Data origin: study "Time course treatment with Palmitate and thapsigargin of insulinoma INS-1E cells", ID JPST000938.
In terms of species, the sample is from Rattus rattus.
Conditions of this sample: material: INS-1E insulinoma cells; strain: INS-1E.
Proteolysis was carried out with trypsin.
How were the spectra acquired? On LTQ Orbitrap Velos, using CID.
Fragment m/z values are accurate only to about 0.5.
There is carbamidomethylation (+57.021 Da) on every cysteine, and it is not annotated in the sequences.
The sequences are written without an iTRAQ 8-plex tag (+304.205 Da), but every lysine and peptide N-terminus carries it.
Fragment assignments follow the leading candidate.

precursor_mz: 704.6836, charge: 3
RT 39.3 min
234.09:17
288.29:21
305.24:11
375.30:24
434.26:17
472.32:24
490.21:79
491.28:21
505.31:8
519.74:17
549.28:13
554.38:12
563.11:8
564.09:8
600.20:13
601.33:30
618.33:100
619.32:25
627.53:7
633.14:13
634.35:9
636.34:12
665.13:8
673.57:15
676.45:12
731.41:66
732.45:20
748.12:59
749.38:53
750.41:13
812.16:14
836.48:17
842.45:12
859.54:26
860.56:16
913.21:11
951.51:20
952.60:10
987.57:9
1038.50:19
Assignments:
y2 +LR	288.29
y3 +S	375.30
y4 +D	490.21
y5 +Q	618.33
y6 +L	731.41
y7 +Q	859.54
y8 +Q	987.57
b1 +E	434.26
b2 +D	549.28
b3 +S	636.34
b4 +L	749.38
b5 +S	836.48
b6 +D	951.51
b7 +S	1038.50
b9(2+) +SQ	627.53
b11(2+) +QL	748.12
b12(2+) +Q	812.16
b14(2+) +DS	913.21
y4-H2O	472.32
y5-NH3	601.33
y7-NH3	842.45
b8-H2O(2+)	554.38
y4 M+1	491.28
y5 M+1	619.32
y6 M+1	732.45
b4 M+1	750.41
y7 M+1	860.56
b6 M+1	952.60
Sequence: EDSLSDSSQQLQDSLR, secure
Chemical formula: C78[13C]7H142N25[15N]O36
Theoretical neutral mass: 2111.0285 Da
Mass error: +0.2 ppm
Matched intensity: 84%
Bond coverage: 14 of 15
Neutral mass: 2111.029 Da